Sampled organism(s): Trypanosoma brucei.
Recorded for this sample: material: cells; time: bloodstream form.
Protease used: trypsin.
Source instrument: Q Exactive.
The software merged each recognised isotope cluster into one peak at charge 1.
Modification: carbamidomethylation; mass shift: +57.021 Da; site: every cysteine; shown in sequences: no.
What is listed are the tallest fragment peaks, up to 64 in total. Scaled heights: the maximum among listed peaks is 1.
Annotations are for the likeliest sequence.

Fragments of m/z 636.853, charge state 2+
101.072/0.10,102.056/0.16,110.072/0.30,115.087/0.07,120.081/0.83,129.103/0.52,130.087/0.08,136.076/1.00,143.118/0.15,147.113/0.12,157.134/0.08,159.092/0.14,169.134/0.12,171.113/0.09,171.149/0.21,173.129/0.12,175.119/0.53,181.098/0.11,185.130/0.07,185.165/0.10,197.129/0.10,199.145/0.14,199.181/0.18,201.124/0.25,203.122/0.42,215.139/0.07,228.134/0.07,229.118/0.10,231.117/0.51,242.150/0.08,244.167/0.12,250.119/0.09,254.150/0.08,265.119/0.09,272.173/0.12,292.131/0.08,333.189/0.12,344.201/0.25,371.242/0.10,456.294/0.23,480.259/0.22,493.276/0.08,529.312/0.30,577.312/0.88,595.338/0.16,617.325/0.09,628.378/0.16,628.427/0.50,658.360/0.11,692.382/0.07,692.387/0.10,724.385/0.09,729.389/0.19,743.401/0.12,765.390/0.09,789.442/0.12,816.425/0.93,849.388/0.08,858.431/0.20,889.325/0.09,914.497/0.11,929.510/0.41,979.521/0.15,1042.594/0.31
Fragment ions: 102.056 -> imm. E | 175.119 -> y1 | 203.122 -> a2 | 231.117 -> b2 | 254.150 -> internal PVG | 333.189 -> y3 | 344.201 -> b3 | 529.312 -> y5 | 658.360 -> y6 | 729.389 -> y7 | 816.425 -> y8 | 929.510 -> y9 | 1042.594 -> y10
Top hit: MVLISAEPVGTR (confidence 0.99)
PTMs: none | Calculated monoisotopic mass: 1271.6908 Da | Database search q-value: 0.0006 | Protein's organism: Trypanosoma brucei | Measured neutral mass: 1271.691 Da | Order taken from the database: M1-V2, P8-V9, G10-T11